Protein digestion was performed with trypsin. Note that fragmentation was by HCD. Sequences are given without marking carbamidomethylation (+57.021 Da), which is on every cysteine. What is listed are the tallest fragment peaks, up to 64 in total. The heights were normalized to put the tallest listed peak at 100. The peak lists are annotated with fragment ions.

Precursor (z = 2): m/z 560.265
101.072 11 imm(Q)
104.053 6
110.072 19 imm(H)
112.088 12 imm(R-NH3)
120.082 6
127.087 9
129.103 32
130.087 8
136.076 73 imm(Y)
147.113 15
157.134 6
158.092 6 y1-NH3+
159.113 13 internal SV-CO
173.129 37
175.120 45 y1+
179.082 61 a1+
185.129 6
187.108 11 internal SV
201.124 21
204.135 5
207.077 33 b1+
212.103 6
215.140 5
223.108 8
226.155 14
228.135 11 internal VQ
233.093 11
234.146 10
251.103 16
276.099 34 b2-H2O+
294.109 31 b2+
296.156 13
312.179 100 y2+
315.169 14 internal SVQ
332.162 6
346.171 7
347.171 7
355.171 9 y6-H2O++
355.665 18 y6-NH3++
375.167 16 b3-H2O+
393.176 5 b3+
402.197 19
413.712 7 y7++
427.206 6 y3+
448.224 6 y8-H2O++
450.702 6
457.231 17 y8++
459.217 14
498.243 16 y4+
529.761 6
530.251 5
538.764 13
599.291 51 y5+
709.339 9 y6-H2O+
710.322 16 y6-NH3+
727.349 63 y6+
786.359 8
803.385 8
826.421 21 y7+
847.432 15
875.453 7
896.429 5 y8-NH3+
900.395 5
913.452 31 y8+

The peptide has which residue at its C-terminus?
Arginine (R)

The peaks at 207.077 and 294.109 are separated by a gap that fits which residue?
Measured gap 87.032 versus residue mass 87.032: a match to serine (S).

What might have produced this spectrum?
(+43.01)-YSVQTADHR
Chance of being right: 99%

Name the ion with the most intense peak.
The ion at m/z 312.179 is y2+, corresponding to the last 2 residues (HR), charge 1+.